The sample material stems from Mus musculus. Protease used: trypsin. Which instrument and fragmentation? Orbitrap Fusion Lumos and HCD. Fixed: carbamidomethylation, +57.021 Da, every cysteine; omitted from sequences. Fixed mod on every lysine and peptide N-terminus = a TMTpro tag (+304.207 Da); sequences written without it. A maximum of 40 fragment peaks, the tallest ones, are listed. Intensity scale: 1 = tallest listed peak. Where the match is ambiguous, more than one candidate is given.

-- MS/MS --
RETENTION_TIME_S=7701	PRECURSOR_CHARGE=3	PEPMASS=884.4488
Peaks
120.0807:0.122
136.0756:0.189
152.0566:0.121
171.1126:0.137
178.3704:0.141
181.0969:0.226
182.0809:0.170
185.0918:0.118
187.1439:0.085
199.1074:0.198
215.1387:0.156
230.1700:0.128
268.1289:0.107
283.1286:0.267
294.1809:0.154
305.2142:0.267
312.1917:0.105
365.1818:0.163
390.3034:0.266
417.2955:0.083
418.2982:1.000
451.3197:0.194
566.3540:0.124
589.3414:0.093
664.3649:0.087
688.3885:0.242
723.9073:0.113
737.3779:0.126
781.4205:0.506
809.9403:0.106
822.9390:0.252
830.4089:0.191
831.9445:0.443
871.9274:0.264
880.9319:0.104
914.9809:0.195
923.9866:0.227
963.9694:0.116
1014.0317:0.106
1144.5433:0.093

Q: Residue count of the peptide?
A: 18 residues in total.

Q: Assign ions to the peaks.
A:
| m/z | ion |
|---|---|
| 182.08 | y1 |
| 283.13 | y2 |
| 418.30 | b1 |
| 737.38 | b7++ |
| 830.41 | b9++ |
| 880.93 | b10++ |
| 566.35 | b5-H3PO4++ |
| 688.39 | b7-H3PO4++ |
| 723.91 | b8-H3PO4++ |
| 781.42 | b9-H3PO4++ |
| 831.94 | b10-H3PO4++ |
| 871.93 | b10-H2O++ |
| 923.99 | b12-H3PO4++ |
| 963.97 | b12-H2O++ |
| 390.30 | a1 |
| 171.11 | TP-CO internal |
| 181.10 | TP-H2O internal |
| 185.09 | PS internal |
| 187.14 | TL-CO internal |
| 199.11 | TP internal |
| 215.14 | TL internal |
| 294.18 | PTL-H2O internal |
| 312.19 | PTL internal |
| 136.08 | imm. Y |
| 305.21 | cleaved tag |

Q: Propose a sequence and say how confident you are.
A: IPS(ph)KDEDADTPSPTLLTY - 99%

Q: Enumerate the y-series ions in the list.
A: y1 and y2.

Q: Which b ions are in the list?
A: b1, b7, b9 and b10.

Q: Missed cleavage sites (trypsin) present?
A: Missed cleavage count: 1; located after K4.